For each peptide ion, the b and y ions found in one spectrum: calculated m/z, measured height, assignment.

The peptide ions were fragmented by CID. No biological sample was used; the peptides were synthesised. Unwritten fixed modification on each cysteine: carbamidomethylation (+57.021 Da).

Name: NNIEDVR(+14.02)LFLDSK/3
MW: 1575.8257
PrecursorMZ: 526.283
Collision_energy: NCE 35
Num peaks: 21
229.093 20 b2
234.145 19 y2
342.177 20 b3
361.708 2 y6^2+
428.220 2 b7^2+
446.766 10 y7^2+
462.256 10 y4
471.220 2 b4
484.762 2 b8^2+
496.300 100 y8^2+
553.814 24 y9^2+
558.296 2 b9^2+
586.247 17 b5
609.324 14 y5
614.838 2 b10^2+
618.335 68 y10^2+
672.351 15 b11^2+
674.877 87 y11^2+
722.408 4 y6
731.899 14 y12^2+
1115.584 3 b9

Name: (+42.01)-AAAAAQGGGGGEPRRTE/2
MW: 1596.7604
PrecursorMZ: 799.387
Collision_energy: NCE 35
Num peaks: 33
256.129 33 b3
327.166 49 b4
398.203 23 b5
405.209 12 y3
451.228 2 y8^2+
479.739 4 y9^2+
508.249 5 y10^2+
526.262 6 b6
536.760 9 y11^2+
561.310 3 y4
583.283 23 b7
597.286 7 b14^2+
600.789 3 y12^2+
636.308 6 y13^2+
640.305 11 b8
658.363 100 y5
671.827 9 y14^2+
675.337 28 b15^2+
697.326 4 b9
707.345 9 y15^2+
725.861 18 b16^2+
742.864 8 y16^2+
754.348 4 b10
811.369 2 b11
901.449 2 y8
958.470 1 y9
1015.492 3 y10
1037.465 4 b13
1072.513 4 y11
1193.566 10 b14
1200.572 2 y12
1271.609 2 y13
1342.646 1 y14

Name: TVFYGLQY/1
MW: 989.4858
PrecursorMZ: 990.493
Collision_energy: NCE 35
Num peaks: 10
310.140 5 y2
348.192 4 b3
423.224 4 y3
480.245 7 y4
511.255 8 b4
568.277 7 b5
643.309 45 y5
681.361 58 b6
790.377 100 y6
809.419 90 b7

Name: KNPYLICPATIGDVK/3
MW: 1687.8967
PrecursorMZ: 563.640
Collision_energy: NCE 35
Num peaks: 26
246.181 4 y2
361.208 3 y3
365.218 18 b6^2+
400.729 42 y8^2+
418.230 7 y4
445.234 100 b7^2+
480.745 36 y9^2+
493.760 2 b8^2+
503.261 1 b4
529.279 7 b9^2+
531.314 7 y5
537.287 6 y10^2+
579.802 5 b10^2+
593.829 1 y11^2+
616.345 15 b5
632.361 9 y6
636.344 9 b11^2+
664.855 5 b12^2+
703.398 2 y7
722.369 13 b13^2+
723.887 5 y13^2+
729.429 47 b6
771.903 3 b14^2+
800.451 80 y8
889.460 18 b7
960.482 8 y9

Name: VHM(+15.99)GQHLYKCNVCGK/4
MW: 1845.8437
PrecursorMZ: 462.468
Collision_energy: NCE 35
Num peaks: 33
204.134 3 y2
221.099 2 b4^2+
237.135 32 b2
353.658 19 b6^2+
364.165 22 y3
369.157 7 y6^2+
381.188 2 y9^3+
384.170 5 b3
410.200 10 b7^2+
424.199 10 b10^3+
426.874 17 y10^3+
433.205 12 y7^2+
441.191 31 b4
488.568 15 y12^3+
491.732 3 b8^2+
495.236 3 b12^3+
514.736 37 y8^2+
537.579 100 y13^3+
548.580 3 b13^3+
555.779 7 b9^2+
567.587 8 b14^3+
569.250 8 b5
571.278 42 y9^2+
577.276 15 y5
583.266 95 y14^3+
635.795 5 b10^2+
639.808 12 y10^2+
692.816 5 b11^2+
706.309 3 b6
732.348 5 y12^2+
737.307 10 y6
742.350 3 b12^2+
805.865 2 y13^2+

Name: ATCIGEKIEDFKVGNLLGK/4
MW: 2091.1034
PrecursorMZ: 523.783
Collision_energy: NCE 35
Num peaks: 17
173.092 2 b2
333.123 2 b3
444.922 3 y12^3+
446.207 2 b4
488.303 47 y9^2+
501.750 2 b9^2+
545.816 2 y10^2+
559.263 9 b10^2+
587.337 21 y16^3+
601.367 3 y6
610.338 9 y11^2+
640.680 100 y17^3+
666.880 2 y12^2+
674.363 18 y18^3+
700.435 3 y7
823.959 1 y15^2+
944.995 1 b17^2+

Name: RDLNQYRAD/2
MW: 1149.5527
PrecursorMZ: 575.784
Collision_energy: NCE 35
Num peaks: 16
272.135 17 b2
361.183 3 y3
385.219 6 b3
440.220 5 y7^2+
473.746 100 b7^2+
497.733 8 y8^2+
499.262 13 b4
509.265 65 b8^2+
524.246 14 y4
627.321 21 b5
652.305 6 y5
766.348 6 y6
790.384 13 b6
879.432 32 y7
994.459 8 y8
1017.522 3 b8